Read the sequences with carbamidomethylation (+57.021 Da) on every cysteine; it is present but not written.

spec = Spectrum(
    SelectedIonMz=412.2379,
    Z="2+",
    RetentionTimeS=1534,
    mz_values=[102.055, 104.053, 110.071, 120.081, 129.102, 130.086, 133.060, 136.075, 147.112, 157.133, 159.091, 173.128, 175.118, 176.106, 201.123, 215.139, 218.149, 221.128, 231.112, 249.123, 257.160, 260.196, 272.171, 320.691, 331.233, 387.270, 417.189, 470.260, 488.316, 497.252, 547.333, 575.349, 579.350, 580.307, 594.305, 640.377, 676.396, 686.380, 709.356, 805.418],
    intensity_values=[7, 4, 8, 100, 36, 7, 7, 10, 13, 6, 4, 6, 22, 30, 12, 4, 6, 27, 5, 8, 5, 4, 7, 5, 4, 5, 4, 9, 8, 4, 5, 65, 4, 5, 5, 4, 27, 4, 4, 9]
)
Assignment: FTSTLVR (98%)
Mods: none
Bond coverage: 5 of 6
Matched peaks:
120.081	immonium F
575.349	y5+
221.128	a2+
676.396	y6+
175.118	y1+
488.316	y4+
249.123	b2+
231.112	b2-H2O+
387.270	y3+
257.160	y2-NH3+
215.139	int. TL

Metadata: Sample source (organism): Actinia fragacea. Sample details: material: nematocysts; extract: SDT buffer protein extract, trypsin digest. Proteolysis: trypsin. MS used: Q Exactive HF.